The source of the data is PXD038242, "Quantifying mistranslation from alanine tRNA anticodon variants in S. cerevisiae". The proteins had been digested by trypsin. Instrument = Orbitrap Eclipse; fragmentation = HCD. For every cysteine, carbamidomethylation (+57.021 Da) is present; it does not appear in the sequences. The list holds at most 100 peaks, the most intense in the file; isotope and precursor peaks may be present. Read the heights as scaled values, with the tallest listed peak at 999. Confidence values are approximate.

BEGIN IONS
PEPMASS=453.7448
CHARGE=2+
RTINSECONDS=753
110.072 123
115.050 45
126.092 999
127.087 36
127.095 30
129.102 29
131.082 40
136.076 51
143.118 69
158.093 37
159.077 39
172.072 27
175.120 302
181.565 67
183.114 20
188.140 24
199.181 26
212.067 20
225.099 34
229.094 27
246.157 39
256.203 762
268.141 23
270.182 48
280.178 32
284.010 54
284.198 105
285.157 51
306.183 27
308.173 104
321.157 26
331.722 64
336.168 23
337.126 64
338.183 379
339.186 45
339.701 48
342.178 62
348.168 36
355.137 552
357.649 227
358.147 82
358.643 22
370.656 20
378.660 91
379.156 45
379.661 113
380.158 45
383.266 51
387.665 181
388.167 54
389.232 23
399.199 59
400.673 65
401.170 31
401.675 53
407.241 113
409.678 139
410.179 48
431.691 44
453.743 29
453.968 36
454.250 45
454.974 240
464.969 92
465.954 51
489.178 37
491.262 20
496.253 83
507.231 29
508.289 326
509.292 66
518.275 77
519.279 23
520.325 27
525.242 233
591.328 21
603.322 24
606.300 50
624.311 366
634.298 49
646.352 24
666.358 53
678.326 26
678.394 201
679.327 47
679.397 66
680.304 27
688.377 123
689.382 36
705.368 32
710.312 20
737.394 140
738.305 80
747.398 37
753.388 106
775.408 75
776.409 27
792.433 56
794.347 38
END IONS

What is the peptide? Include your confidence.
GGNK[Acetyl]K[Acetyl]YR
Match probability: 0.90

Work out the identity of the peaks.
126.092 -> imm. K(ac)-NH3 | 338.183 -> y2 | 508.289 -> y3 | 175.120 -> y1 | 678.394 -> y4 | 775.408 -> y5-NH3 | 143.118 -> imm. K(ac) | 509.292 -> y3 13C | 679.397 -> y4 13C | 342.178 -> int GNK[Acetyl] | 399.199 -> b4 | 792.433 -> y5 | 136.076 -> imm. Y | 285.157 -> b5^2 | 339.701 -> y4^2 | 339.186 -> y2 13C | 115.050 -> b2 | 158.093 -> y1-NH3 | 127.095 -> imm. K(ac)-NH3 13C | 453.743 -> precursor^2 | 229.094 -> b3 | 776.409 -> y5-NH3 13C | 321.157 -> y2-NH3 | 491.262 -> y3-NH3 | 212.067 -> b3-NH3

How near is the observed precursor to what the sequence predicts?
With a calculated m/z of 453.7432, the error comes to +3.5 ppm.